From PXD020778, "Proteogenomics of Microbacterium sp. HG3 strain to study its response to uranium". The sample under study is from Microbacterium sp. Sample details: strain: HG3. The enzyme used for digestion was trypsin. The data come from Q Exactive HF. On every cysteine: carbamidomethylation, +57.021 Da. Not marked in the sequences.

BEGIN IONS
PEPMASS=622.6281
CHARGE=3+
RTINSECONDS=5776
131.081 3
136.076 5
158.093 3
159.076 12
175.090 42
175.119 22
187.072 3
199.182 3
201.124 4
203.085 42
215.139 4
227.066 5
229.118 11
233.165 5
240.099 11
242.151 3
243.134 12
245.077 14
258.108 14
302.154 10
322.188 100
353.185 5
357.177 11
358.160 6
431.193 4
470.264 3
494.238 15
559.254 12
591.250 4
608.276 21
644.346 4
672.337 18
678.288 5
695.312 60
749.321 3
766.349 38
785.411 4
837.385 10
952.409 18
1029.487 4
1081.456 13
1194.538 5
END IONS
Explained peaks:
175.119  y1
322.188  y2
494.238  y4
608.276  y5
695.312  y6
766.349  y7
837.385  y8
952.409  y9
1081.456  y10
1194.538  y11
203.085  b2
302.154  b3
431.193  b4
559.254  b5
672.337  b6
1029.487  b9
158.093  y1-NH3
591.250  y5-NH3
678.288  y6-NH3
749.321  y7-NH3
175.090  a2
644.346  a6
131.081  AS-CO internal
159.076  AS internal
187.072  DA internal
201.124  VE-CO internal
215.139  LE-CO internal
227.066  ED-H2O internal
229.118  VE internal
240.099  EQ-H2O internal
242.151  QI internal
243.134  LE internal
245.077  ED internal
258.108  EQ internal
357.177  VEQ internal
358.160  LED internal
470.264  VEQI internal
Suggested sequence: AMVEQILEDAASNGDFR - almost certain
Mods: none
Formula: C78H124N22O29S
Explained intensity: 96%
Bonds covered: 14 of 16
Precursor neutral mass: 1864.862 Da
Stretches of unproven order: A1-M2, G14-D15